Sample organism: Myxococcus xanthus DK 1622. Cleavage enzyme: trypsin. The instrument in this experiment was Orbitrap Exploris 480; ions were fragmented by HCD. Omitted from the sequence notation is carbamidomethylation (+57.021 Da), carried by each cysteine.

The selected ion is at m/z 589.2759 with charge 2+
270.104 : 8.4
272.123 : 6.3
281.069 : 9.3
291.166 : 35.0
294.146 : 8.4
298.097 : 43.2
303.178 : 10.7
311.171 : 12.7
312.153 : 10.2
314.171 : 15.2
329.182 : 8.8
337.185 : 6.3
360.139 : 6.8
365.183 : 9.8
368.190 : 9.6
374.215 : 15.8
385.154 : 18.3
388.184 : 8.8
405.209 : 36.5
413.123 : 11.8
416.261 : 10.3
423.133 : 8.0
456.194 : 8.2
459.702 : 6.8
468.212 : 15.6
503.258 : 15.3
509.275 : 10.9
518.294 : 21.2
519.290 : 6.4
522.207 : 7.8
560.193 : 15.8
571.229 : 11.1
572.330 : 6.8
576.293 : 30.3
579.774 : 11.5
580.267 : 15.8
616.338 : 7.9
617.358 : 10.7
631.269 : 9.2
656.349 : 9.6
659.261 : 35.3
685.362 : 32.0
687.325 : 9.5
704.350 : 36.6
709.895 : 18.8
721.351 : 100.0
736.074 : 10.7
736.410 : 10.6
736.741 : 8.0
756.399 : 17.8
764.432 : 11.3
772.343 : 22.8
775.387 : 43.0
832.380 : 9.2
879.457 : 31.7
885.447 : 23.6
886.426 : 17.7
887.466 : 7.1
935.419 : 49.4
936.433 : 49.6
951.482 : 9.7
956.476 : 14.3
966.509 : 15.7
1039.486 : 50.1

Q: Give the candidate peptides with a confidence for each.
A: {"EICAQCLQR": "99%"}

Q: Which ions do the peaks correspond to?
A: {"y7": 935.419, "y6": 775.387, "y5": 704.350, "y4": 576.293, "b3-H2O": 385.154, "parent-H2O^2": 580.267, "y7^2": 468.212, "y2": 303.178, "y3": 416.261, "y5-NH3": 687.325, "b4-H2O": 456.194, "y7-NH3^2": 459.702}
Probable co-eluting peptide: IAESCLEGAAR (2+, m/z 588.79): b3 314.171, y4 374.215, y5 503.258, y6 616.338